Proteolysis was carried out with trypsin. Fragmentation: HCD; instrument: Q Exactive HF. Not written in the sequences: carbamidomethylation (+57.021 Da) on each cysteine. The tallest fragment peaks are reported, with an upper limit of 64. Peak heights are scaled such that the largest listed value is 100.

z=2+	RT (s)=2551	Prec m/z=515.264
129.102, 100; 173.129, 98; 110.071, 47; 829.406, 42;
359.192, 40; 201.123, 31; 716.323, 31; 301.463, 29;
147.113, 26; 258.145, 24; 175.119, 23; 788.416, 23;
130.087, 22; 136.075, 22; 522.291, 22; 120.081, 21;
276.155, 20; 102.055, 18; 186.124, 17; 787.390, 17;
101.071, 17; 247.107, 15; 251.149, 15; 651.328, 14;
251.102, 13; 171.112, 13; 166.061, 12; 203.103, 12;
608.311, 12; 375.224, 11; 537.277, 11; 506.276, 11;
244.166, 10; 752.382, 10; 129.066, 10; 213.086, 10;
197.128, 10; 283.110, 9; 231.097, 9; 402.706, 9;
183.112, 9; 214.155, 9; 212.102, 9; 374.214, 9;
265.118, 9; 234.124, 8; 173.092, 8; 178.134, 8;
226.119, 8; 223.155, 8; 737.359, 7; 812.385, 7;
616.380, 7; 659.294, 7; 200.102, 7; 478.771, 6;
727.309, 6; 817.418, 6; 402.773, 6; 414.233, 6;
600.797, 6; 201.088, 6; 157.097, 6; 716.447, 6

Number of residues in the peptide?
10 residues in total.

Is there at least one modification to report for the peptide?
No.

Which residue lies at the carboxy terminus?
Residue: lysine (K).

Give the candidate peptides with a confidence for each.
TVLGANDPDK
Estimated probability: 99%

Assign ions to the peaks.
{"y1-H2O": 129.102, "y1-NH3": 130.087, "y1": 147.113, "a2": 173.129, "b2-H2O": 183.112, "b2": 201.123, "y3": 359.192, "y6": 659.294, "y7": 716.323, "y8-NH3": 812.385, "y8": 829.406}

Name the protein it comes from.
Sterol-4-alpha-carboxylate 3-dehydrogenase, decarboxylating (NSDHL, A0A8D0PJG2), residues 182 to 191.